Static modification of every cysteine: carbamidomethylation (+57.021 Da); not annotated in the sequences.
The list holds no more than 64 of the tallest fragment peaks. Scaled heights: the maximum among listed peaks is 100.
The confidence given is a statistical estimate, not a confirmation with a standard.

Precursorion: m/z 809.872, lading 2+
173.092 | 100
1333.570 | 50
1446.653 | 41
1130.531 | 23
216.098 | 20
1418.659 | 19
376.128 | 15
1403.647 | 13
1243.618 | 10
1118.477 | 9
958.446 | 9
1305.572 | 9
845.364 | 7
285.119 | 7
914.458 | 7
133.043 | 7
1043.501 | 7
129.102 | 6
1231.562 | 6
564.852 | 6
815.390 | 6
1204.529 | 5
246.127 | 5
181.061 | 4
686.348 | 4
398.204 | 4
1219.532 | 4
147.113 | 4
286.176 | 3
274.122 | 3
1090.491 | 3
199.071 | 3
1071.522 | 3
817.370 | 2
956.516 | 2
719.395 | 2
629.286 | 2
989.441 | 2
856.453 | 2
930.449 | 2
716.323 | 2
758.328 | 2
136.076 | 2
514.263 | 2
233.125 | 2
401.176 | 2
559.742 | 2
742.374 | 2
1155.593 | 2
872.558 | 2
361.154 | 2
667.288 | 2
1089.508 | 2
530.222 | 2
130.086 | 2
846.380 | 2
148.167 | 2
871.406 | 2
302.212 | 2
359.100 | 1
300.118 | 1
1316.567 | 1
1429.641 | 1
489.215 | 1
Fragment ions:
y2 +PG: 173.092
y3 +L: 286.176
y6 +RDE: 686.348
y7 +E: 815.390
y8 +V: 914.458
y9 +E: 1043.501
y10 +S: 1130.531
y11 +L: 1243.618
y12 +C: 1403.647
b2 +SQ: 216.098
b3 +C: 376.128
b4 +L: 489.215
b9: 1089.508
b10 +D: 1204.529
b11 +E: 1333.570
b11(2+): 667.288
b12 +L: 1446.653
b2-NH3: 199.071
b3-NH3: 359.100
a11: 1305.572
a12: 1418.659
int. CL-CO: 246.127
int. CL: 274.122
int. CLS: 361.154
int. ERD: 401.176
int. EVER: 514.263
int. ERDE: 530.222
imm C(cam): 133.043
Sequence: SQCLSEVERDELPG
Probability correct: 0.99
Mods: only the fixed ones; Calculated mass: 1617.7305 Da; Intensity explained: 76%; Backbone bonds with an ion: 11 of 13; Precursor neutral mass: 1617.729 Da; Order not fixed by the main ion series: S1-Q2, P13-G14

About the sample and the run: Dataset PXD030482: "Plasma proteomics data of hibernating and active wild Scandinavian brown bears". The specimen is from Ursus arctos arctos. Sample details: material: blood plasma (EDTA); extract: 50K MWCO filter permeate. Protease used: trypsin. Fragmentation was carried out by HCD, with Q Exactive HF as the instrument.